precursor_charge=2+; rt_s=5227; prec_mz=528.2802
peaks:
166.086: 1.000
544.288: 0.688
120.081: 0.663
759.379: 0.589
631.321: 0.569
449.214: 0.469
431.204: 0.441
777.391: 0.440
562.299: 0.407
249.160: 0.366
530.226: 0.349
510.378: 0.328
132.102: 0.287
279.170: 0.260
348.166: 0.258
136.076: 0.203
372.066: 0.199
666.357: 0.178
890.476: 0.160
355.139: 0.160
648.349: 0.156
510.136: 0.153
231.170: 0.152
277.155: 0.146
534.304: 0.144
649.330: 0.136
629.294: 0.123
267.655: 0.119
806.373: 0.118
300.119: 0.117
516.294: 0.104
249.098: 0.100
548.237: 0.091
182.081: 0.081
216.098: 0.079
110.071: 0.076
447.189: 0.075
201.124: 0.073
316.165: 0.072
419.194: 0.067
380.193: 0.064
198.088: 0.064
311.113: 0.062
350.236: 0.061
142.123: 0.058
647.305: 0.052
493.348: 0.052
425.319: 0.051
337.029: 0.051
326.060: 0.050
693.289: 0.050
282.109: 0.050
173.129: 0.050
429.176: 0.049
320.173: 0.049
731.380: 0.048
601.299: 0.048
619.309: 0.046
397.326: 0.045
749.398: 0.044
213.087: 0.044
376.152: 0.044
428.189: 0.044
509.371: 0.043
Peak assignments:
- 166.09: y1 +F
- 279.17: y2 +L
- 249.10: b2 +[-17.0265]-QH
- 348.17: b3 +V
- 449.21: b4 +T
- 562.30: b5 +I
- 649.33: b6 +S
- 777.39: b7 +Q
- 890.48: b8 +L
- 431.20: b4-H2O
- 544.29: b5-H2O
- 631.32: b6-H2O
- 316.17: b6-H2O²⁺
- 759.38: b7-H2O
- 380.19: b7-H2O²⁺
- 320.17: a3
- 534.30: a5
- 749.40: a7
- 173.13: internal-VT-CO
- 198.09: internal-SQ-H2O
- 201.12: internal-VT
- 216.10: internal-SQ
- 110.07: imm(H)
- 120.08: imm(F)
Best match: [-17.0265]-QHVTISQLF [99%]
Elemental formula: C49H74N12O14; Mass error: +1.0 ppm; Cleavages seen: 7 of 8; From protein: E3 ubiquitin-protein ligase RNF213 (RNF213, Q63HN8); Position in protein: 3459-3467; Residues the ladder does not order: Q1-H2

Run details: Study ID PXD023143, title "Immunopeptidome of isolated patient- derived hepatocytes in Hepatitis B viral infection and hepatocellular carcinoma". Origin (species): Homo sapiens. Recorded for this sample: extract: HLA-I bound peptides (immunoprecipitation). Protease: none. These are HCD spectra acquired on Orbitrap Fusion Lumos.